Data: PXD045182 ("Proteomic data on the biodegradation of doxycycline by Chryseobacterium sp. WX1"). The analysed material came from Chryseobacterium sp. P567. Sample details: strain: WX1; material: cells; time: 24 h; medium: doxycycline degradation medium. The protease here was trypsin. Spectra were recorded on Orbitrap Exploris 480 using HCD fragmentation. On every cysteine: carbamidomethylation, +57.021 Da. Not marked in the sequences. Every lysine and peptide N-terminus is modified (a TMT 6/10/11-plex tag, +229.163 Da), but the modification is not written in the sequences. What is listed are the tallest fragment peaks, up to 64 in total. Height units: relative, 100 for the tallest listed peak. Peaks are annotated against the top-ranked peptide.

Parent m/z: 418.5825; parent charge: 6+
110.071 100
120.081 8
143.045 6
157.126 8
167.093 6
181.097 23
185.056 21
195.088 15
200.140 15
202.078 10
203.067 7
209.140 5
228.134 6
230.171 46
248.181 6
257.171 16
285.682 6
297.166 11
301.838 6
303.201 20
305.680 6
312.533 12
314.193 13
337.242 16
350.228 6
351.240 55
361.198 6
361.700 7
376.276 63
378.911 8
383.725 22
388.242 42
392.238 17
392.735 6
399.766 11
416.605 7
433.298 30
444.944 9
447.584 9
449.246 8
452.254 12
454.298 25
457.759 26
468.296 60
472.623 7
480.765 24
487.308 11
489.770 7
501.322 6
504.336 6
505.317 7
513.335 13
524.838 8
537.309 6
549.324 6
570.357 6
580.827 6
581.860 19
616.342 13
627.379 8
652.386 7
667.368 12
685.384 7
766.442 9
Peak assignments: no assignments
Possible sequences: unidentified
Precursor neutral mass: 2505.451 Da